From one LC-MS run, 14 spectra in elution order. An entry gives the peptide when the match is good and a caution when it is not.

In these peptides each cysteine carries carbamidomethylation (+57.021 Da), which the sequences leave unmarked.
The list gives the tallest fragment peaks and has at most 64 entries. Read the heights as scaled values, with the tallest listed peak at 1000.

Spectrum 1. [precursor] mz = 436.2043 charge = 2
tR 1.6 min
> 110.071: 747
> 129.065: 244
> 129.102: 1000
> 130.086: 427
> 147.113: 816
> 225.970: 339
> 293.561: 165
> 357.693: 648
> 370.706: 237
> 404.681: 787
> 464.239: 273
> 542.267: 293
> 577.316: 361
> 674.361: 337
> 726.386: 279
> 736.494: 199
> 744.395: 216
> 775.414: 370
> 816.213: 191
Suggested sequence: unassigned

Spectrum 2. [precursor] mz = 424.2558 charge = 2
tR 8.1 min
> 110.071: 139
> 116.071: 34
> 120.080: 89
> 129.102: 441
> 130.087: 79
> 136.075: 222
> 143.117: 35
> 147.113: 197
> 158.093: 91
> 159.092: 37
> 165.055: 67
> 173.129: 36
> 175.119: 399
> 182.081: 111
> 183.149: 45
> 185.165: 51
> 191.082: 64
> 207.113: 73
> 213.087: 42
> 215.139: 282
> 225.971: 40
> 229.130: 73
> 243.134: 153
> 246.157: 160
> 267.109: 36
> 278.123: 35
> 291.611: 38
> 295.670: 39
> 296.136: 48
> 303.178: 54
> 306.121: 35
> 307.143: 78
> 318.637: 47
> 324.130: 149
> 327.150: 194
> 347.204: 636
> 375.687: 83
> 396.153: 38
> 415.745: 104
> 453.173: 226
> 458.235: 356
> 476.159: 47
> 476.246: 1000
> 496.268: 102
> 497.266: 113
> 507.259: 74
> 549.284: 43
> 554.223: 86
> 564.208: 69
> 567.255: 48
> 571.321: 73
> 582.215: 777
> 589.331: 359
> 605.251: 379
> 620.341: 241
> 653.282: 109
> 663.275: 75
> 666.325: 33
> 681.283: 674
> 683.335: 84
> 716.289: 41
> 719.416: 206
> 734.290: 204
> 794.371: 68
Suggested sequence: KVLSLCK
Match probability: 85%
Error: -3.1 ppm
Fragment ions: 129.102 = y1-H2O+, 130.087 = y1-NH3+, 147.113 = y1+, 307.143 = y2+, 415.745 = prec-NH3++, 507.259 = y4+, 620.341 = y5+, 719.416 = y6+

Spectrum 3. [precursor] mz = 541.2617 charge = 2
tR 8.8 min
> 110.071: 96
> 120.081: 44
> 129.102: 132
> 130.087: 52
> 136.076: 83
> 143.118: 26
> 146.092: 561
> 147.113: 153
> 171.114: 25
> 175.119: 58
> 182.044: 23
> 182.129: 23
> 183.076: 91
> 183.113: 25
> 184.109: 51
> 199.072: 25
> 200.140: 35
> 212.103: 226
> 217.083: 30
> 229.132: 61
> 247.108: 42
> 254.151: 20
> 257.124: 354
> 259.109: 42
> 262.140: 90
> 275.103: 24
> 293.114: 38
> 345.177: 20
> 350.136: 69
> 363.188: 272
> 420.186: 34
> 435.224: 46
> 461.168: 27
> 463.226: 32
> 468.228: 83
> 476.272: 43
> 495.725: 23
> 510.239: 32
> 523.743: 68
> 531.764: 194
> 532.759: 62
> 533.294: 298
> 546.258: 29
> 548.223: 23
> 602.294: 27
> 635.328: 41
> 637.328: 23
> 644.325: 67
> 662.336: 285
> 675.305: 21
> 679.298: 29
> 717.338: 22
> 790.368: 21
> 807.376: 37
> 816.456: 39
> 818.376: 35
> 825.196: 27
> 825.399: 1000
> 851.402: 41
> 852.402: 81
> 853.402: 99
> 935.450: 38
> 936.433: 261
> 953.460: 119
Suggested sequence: QGAYWIMGR
Match probability: 50%
Fragment ions: 136.076 = immonium Y, 175.119 = y1+, 229.132 = a3+, 257.124 = b3+, 363.188 = y3+, 420.186 = b4+, 476.272 = y4+, 532.759 = prec-NH3++, 662.336 = y5+, 825.399 = y6+, 936.433 = y8-NH3+, 953.460 = y8+

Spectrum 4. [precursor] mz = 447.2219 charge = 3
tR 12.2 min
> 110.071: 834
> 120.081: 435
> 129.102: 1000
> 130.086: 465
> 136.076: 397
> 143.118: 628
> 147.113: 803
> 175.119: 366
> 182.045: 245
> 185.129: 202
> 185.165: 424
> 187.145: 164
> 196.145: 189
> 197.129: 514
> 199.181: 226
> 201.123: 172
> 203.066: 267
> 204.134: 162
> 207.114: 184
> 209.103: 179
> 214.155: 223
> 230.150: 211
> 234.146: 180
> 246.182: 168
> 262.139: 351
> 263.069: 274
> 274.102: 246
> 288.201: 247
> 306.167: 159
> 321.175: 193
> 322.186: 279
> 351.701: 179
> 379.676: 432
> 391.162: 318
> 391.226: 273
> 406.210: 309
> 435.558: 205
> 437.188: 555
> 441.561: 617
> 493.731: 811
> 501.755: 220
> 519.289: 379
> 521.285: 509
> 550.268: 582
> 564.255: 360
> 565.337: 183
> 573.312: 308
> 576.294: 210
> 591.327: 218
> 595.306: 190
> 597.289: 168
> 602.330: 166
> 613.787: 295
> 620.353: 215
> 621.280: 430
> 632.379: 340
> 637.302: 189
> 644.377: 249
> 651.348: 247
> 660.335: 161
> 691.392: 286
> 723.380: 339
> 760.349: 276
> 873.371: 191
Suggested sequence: IVTEHYSTFDK
Match probability: 90%
Error: -1.3 ppm
Fragment ions: 110.071 = immonium H, 120.081 = immonium F, 129.102 = y1-H2O+, 130.086 = y1-NH3+, 136.076 = immonium Y, 147.113 = y1+, 185.165 = a2+, 262.139 = y2+, 564.255 = y9++, 597.289 = y5+, 613.787 = y10++, 760.349 = y6+

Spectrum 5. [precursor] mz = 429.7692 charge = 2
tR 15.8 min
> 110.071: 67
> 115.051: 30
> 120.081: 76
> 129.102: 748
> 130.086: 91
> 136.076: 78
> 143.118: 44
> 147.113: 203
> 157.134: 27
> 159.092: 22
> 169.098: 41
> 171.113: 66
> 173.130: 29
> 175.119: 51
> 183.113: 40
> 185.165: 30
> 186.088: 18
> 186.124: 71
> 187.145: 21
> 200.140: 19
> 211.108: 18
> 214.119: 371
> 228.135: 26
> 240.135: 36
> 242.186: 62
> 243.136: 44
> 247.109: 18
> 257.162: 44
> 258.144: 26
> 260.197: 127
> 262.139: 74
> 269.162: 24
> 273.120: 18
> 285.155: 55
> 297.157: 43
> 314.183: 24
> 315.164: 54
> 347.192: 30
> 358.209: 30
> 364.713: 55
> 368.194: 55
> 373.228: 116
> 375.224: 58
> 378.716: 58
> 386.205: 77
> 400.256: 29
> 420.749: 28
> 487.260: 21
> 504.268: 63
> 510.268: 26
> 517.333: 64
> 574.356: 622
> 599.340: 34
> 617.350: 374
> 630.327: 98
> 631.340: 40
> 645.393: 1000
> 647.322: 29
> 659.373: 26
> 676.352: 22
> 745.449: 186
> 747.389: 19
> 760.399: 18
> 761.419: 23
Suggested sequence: IKLEIDK
Match probability: 85%
Error: +1.9 ppm
Fragment ions: 129.102 = y1-H2O+, 130.086 = y1-NH3+, 147.113 = y1+, 242.186 = b2+, 262.139 = y2+, 364.713 = y6-NH3++, 373.228 = y6++, 375.224 = y3+, 504.268 = y4+, 599.340 = y5-H2O+, 617.350 = y5+, 745.449 = y6+

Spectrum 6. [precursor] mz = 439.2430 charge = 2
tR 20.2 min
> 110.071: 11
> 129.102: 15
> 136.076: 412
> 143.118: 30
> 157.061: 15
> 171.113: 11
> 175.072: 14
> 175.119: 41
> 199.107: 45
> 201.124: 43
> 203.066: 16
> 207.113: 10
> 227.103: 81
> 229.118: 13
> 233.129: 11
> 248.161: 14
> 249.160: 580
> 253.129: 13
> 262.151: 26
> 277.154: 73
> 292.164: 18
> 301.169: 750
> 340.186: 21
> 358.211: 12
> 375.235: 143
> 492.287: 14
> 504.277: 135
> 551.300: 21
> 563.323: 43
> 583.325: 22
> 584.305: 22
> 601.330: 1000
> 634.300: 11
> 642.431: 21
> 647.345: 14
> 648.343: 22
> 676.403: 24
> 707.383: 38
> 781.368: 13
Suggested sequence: YIPEISR
Match probability: 90%
Error: +1.1 ppm
Fragment ions: 136.076 = immonium Y, 175.119 = y1+, 199.107 = int(PE-CO), 201.124 = int(IS), 227.103 = int(PE), 249.160 = a2+, 262.151 = y2+, 277.154 = b2+, 292.164 = y5-H2O++, 301.169 = y5++, 340.186 = int(IPE), 358.211 = y3-NH3+, 375.235 = y3+, 504.277 = y4+, 583.325 = y5-H2O+, 584.305 = y5-NH3+, 601.330 = y5+

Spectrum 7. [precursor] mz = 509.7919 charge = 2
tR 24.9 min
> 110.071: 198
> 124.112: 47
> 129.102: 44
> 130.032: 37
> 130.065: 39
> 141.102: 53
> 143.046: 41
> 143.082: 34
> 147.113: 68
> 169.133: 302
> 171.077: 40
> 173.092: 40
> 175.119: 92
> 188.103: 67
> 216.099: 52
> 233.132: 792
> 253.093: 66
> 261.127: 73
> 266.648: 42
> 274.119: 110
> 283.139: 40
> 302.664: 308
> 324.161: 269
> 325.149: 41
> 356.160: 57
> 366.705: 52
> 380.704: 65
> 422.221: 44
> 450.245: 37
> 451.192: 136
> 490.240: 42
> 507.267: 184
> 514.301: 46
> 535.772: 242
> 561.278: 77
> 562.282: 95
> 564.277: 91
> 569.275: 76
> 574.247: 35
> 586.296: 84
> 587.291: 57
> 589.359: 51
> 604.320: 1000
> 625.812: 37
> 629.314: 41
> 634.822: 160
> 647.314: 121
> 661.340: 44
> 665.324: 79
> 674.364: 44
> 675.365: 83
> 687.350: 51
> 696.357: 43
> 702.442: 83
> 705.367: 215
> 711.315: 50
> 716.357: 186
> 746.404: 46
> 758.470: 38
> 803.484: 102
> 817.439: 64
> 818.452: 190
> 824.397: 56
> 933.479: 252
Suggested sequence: NTTLETIVK
Match probability: 65%
Fragment ions: 129.102 = y1-H2O+, 147.113 = y1+, 188.103 = a2+, 216.099 = b2+, 589.359 = y5+, 702.442 = y6+, 803.484 = y7+

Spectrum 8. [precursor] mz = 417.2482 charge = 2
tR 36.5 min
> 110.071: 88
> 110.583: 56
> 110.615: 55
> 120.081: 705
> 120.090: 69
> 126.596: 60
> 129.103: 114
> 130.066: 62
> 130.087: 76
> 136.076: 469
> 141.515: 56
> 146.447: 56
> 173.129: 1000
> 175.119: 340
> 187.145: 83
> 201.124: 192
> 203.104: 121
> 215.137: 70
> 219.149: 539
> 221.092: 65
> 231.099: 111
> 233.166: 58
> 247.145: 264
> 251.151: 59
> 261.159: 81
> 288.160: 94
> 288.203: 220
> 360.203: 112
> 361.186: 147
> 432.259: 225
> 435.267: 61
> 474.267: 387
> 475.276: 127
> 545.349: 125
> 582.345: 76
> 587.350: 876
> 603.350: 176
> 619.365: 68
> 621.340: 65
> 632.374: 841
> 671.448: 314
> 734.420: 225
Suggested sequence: VFLLADR
Match probability: 90%
Error: +1.4 ppm
Fragment ions: 120.081 = immonium F, 175.119 = y1+, 219.149 = a2+, 247.145 = b2+, 361.186 = y3+, 474.267 = y4+, 587.350 = y5+, 734.420 = y6+

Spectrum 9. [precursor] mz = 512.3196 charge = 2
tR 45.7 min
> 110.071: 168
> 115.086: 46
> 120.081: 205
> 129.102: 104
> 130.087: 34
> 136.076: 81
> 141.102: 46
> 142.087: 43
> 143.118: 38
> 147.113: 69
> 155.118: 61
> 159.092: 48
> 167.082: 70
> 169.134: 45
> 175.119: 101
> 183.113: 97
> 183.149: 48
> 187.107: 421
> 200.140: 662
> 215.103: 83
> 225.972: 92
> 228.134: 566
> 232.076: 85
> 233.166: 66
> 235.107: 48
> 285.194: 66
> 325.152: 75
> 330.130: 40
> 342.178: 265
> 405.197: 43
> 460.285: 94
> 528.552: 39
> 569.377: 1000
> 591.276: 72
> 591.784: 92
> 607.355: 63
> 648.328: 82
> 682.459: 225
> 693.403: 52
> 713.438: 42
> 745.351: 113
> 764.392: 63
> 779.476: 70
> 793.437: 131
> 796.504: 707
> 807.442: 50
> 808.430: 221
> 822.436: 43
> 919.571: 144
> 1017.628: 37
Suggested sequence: NLNIPVVVR
Match probability: 70%
Fragment ions: 175.119 = y1+, 200.140 = a2+, 228.134 = b2+, 285.194 = y5++, 325.152 = b3-NH3+, 342.178 = b3+, 569.377 = y5+, 682.459 = y6+, 779.476 = y7-NH3+, 796.504 = y7+

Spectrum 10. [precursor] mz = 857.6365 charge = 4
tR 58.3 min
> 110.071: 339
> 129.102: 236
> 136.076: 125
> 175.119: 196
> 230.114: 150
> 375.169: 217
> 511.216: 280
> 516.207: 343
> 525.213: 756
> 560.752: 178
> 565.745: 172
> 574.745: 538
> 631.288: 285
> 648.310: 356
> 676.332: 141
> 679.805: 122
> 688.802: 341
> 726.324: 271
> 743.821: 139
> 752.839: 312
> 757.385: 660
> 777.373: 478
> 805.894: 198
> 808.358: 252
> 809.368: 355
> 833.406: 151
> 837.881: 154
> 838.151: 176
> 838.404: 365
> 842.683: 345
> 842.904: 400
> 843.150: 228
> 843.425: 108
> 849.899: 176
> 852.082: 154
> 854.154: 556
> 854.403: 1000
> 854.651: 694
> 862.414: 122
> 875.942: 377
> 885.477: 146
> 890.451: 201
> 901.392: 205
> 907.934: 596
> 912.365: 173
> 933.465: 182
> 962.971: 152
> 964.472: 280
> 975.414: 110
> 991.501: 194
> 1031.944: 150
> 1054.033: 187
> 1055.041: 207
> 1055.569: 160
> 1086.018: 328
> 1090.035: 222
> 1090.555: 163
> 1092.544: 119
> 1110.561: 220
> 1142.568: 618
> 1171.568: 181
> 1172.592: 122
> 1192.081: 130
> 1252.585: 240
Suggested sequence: HHIEDM[Oxidation]LHWSQNAWM[Oxidation]NLCTTLTESDVAR
Match probability: 90%
Error: -0.3 ppm
Fragment ions: 110.071 = immonium H, 175.119 = y1+, 676.332 = y6+, 777.373 = y7+, 808.358 = b13++, 890.451 = y8+, 901.392 = b14++, 991.501 = y9+, 1031.944 = b16++, 1092.544 = y10+, 1252.585 = y11+

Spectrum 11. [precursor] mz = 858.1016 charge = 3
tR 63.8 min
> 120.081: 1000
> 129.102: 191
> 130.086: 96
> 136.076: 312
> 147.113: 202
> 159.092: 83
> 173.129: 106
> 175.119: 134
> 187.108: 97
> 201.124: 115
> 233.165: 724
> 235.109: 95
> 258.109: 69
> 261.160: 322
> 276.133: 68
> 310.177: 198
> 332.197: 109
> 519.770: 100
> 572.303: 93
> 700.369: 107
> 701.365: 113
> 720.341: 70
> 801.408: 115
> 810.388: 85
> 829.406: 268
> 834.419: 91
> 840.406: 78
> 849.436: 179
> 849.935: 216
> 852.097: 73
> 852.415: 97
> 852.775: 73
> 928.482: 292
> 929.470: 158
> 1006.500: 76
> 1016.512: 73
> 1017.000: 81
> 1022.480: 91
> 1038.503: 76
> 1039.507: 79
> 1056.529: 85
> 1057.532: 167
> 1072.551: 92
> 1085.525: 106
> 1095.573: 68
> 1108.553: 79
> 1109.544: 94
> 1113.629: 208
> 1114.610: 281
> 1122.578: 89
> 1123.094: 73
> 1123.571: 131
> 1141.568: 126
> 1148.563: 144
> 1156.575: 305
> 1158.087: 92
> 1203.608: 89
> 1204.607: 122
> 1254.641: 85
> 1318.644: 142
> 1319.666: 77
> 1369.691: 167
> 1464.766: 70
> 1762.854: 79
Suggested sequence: unassigned

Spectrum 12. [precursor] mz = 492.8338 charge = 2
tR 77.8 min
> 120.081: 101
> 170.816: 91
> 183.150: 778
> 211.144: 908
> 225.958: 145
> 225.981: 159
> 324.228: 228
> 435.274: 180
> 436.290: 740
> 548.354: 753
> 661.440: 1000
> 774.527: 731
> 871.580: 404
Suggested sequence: LPFLLLIR
Match probability: 25%
Other candidates: IPFILILR, probability 25%
Fragment ions for the first candidate: 120.081 = immonium F, 183.150 = a2+, 211.144 = b2+, 436.290 = y7++, 774.527 = y6+, 871.580 = y7+

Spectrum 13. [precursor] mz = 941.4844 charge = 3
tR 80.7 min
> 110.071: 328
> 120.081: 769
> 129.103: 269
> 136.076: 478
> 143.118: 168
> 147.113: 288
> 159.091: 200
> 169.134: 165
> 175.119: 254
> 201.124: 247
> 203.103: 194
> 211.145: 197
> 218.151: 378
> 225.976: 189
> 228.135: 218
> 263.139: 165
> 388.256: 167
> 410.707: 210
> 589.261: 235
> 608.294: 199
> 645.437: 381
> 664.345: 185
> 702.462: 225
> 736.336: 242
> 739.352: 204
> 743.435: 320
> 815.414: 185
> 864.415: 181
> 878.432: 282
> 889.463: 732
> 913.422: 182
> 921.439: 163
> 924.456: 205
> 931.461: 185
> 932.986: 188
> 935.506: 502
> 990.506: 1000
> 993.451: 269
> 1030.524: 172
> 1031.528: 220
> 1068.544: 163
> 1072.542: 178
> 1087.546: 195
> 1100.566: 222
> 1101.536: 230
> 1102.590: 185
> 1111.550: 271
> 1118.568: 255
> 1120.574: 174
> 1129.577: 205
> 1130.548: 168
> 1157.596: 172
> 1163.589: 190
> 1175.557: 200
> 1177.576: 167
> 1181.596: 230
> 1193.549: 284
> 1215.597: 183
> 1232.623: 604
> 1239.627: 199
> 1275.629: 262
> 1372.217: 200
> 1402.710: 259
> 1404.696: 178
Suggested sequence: no peptide assigned

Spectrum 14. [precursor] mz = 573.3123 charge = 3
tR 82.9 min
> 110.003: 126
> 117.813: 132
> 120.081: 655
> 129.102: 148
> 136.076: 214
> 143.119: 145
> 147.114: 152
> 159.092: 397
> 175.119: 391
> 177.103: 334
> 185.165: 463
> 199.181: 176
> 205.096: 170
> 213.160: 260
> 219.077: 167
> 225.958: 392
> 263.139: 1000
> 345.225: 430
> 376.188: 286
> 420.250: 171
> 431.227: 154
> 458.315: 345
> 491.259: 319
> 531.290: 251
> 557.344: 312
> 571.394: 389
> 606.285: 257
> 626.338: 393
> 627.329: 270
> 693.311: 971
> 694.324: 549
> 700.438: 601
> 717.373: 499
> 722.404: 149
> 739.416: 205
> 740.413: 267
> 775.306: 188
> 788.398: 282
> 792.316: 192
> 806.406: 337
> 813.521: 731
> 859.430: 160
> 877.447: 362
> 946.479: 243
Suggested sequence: GFGTDENAIIELLGIR
Match probability: 90%
Error: +6.1 ppm
Fragment ions: 120.081 = immonium F, 175.119 = y1+, 177.103 = a2+, 205.096 = b2+, 345.225 = y3+, 458.315 = y4+, 571.394 = y5+, 700.438 = y6+, 792.316 = b8+, 813.521 = y7+
Looks chimeric with: MNPLGLIVALSDSGTAR (3+, m/z 572.31): 491.259 = y5+, 606.285 = y6+, 626.338 = b6+, 739.416 = b7+, 806.406 = y8+

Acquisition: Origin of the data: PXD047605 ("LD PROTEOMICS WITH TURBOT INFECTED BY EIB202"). The sample was sourced from Scophthalmus maximus. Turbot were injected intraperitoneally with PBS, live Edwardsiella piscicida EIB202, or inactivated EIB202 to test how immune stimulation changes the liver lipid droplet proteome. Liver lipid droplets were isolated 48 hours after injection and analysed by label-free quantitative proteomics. The sample: material: liver lipid droplets; time: 48 hours post-injection; treatment: PBS injection (control). The protease used was trypsin. The instrument in this experiment was Q Exactive HF; ions were fragmented by HCD.